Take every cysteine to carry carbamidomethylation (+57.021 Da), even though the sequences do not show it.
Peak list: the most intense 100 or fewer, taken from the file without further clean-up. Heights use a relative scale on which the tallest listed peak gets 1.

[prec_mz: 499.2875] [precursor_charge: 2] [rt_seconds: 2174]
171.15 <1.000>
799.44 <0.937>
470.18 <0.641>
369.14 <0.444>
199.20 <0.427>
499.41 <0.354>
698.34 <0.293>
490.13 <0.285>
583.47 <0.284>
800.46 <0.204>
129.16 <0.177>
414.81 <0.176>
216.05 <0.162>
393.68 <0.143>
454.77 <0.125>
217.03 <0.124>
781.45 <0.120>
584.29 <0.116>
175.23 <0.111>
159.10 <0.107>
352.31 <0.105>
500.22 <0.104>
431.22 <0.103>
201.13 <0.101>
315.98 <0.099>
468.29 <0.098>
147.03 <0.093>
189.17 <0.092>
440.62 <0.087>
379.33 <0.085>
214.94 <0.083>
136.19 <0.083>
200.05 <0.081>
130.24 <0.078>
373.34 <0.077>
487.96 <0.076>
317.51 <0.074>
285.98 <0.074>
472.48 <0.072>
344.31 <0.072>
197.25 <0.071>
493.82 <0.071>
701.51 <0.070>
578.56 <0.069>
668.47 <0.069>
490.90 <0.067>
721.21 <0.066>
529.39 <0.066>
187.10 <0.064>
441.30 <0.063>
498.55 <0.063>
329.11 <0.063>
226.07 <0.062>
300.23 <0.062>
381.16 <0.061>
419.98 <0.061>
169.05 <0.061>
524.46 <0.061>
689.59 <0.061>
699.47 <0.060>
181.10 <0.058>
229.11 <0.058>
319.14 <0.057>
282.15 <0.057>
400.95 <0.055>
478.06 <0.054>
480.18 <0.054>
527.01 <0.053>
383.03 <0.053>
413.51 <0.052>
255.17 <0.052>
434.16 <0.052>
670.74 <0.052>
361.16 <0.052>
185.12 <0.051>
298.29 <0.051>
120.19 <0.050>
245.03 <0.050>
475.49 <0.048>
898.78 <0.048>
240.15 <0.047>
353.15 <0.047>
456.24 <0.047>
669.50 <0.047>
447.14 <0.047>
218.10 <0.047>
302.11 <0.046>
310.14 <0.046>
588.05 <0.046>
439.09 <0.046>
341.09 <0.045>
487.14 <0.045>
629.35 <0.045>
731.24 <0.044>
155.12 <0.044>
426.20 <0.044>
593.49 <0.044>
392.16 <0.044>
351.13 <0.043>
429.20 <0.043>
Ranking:
1. VVTDITPPR: 0.99
Calculated monoisotopic mass: 996.5604 Da | Precursor error: +0.1 ppm | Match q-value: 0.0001
Annotation:
a2: 171.15
y1: 175.23
b2-18: 181.10
b2: 199.20
y2-17: 255.17
b3-18: 282.15
b3: 300.23
y3: 369.14
y4: 470.18
p-18^2: 490.13
y5: 583.47
y5 isotope: 584.29
b6: 629.35
y6: 698.34
y6 isotope: 699.47
y7-18: 781.45
y7: 799.44
y7 isotope: 800.46

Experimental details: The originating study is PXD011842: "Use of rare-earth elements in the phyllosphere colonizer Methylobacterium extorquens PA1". Derived from Methylorubrum extorquens PA1. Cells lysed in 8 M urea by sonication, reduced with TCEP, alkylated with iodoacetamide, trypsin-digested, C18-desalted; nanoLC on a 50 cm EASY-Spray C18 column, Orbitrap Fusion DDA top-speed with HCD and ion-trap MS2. Sample details: strain: PA1; material: bacterial cells; setting: in planta (Arabidopsis thaliana phyllosphere). The digestion used trypsin. Recorded with HCD fragmentation (instrument: Orbitrap Fusion). The fragment scans are low resolution (about ±0.5 m/z).